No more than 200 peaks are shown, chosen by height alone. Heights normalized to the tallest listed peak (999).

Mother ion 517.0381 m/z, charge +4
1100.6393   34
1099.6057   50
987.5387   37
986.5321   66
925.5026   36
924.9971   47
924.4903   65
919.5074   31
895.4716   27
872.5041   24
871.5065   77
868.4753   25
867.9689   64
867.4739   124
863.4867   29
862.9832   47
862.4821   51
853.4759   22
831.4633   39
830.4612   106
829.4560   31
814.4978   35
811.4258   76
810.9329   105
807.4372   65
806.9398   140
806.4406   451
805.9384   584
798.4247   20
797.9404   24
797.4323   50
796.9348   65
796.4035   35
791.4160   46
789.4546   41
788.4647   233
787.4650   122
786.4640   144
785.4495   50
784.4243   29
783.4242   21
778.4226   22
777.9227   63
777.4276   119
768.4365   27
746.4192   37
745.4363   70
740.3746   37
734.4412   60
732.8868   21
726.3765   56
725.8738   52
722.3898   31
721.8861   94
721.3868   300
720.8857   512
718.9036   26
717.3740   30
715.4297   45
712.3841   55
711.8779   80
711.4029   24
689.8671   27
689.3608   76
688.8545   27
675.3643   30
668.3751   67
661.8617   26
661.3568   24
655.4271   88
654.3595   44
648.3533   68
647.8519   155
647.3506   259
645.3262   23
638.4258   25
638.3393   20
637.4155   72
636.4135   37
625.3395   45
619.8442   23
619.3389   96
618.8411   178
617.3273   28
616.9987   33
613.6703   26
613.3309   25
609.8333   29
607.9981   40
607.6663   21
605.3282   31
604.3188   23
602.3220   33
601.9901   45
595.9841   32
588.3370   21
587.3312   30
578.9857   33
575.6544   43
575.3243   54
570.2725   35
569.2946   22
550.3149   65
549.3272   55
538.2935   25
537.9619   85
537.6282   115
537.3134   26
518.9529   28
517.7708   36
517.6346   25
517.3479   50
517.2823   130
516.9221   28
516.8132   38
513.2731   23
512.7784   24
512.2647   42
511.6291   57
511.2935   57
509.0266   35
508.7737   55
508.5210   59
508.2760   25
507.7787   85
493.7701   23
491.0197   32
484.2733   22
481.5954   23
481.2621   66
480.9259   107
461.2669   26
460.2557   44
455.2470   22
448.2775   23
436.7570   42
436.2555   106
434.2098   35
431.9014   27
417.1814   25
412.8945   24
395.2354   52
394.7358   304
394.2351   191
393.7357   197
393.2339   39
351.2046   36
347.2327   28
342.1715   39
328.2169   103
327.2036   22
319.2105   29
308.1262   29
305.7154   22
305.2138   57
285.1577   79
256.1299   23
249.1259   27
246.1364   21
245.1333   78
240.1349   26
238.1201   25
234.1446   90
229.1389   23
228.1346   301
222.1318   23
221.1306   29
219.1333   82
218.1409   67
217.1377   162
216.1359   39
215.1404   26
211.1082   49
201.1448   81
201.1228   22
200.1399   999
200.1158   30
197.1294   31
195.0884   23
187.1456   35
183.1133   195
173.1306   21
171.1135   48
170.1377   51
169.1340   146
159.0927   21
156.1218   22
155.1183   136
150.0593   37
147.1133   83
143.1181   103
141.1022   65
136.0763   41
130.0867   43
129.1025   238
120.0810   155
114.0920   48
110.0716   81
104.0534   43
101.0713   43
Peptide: NINLGIFGHIDHGKTTLSK (confidence 99%)
Formula: C92H149N27O27
Monoisotopic mass: 2064.1116 Da
Precursor error: +5.6 ppm
Backbone bonds with an ion: 16 of 18
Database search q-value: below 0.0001
Protein: Selenocysteine-specific elongation factor (selB, Q6LXL4)
Peak identities:
147.1133 → y1 +K
234.1446 → y2 +S
347.2327 → y3 +L
448.2775 → y4 +T
549.3272 → y5 +T
734.4412 → y7 +GK
871.5065 → y8 +H
436.2555 → y8^2+
986.5321 → y9 +D
493.7701 → y9^2+
1099.6057 → y10 +I
550.3149 → y10^2+
618.8411 → y11^2+ +H
412.8945 → y11^3+
647.3506 → y12^2+ +G
431.9014 → y12^3+
720.8857 → y13^2+ +F
480.9259 → y13^3+
777.4276 → y14^2+ +I
805.9384 → y15^2+ +G
537.6282 → y15^3+
862.4821 → y16^2+ +L
575.3243 → y16^3+
919.5074 → y17^2+ +N
613.3309 → y17^3+
460.2557 → y17^4+
228.1346 → b2 +NI
829.4560 → b8
129.1025 → y1-H2O
130.0867 → y1-NH3
216.1359 → y2-H2O
609.8333 → y11-H2O^2+
638.3393 → y12-H2O^2+
711.8779 → y13-H2O^2+
796.9348 → y15-H2O^2+
211.1082 → b2-NH3
200.1399 → a2
512.7784 → precursor-NH3^4+
143.1181 → internal LG-CO
171.1135 → internal LG
173.1306 → internal LS-CO
183.1133 → internal LS-H2O
187.1456 → internal TL-CO
195.0884 → internal GH
197.1294 → internal TL-H2O
201.1228 → internal LS
215.1404 → internal TL
285.1577 → internal NLG
110.0716 → H immonium
120.0810 → F immonium
201.1448 → a2 isotope
229.1389 → b2 isotope
436.7570 → y8^2+ isotope
481.2621 → y13^3+ isotope
481.5954 → y13^3+ 2nd isotope
537.9619 → y15^3+ isotope
538.2935 → y15^3+ 2nd isotope
575.6544 → y16^3+ isotope
613.6703 → y17^3+ isotope
619.3389 → y11^2+ isotope
619.8442 → y11^2+ 2nd isotope
647.8519 → y12^2+ isotope
648.3533 → y12^2+ 2nd isotope
712.3841 → y13-H2O^2+ isotope
721.3868 → y13^2+ isotope
721.8861 → y13^2+ 2nd isotope
722.3898 → y13^2+ 3rd isotope
777.9227 → y14^2+ isotope
778.4226 → y14^2+ 2nd isotope
797.4323 → y15-H2O^2+ isotope
797.9404 → y15-H2O^2+ 2nd isotope
806.4406 → y15^2+ isotope
806.9398 → y15^2+ 2nd isotope
807.4372 → y15^2+ 3rd isotope
862.9832 → y16^2+ isotope
863.4867 → y16^2+ 2nd isotope
872.5041 → y8 isotope
987.5387 → y9 isotope

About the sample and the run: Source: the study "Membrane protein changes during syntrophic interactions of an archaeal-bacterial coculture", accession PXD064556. Organisms in this study: Nitratidesulfovibrio vulgaris str. Hildenborough and Methanococcus maripaludis S2. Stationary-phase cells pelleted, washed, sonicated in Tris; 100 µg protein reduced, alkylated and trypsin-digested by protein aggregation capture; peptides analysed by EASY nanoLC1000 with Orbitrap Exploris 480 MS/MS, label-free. Sample conditions: treatment: monoculture; material: whole cells; medium: CCMA medium, anaerobic, 37 °C; time: stationary phase. The proteins underwent trypsin digestion. MS/MS on Orbitrap Exploris 480, fragmentation by HCD.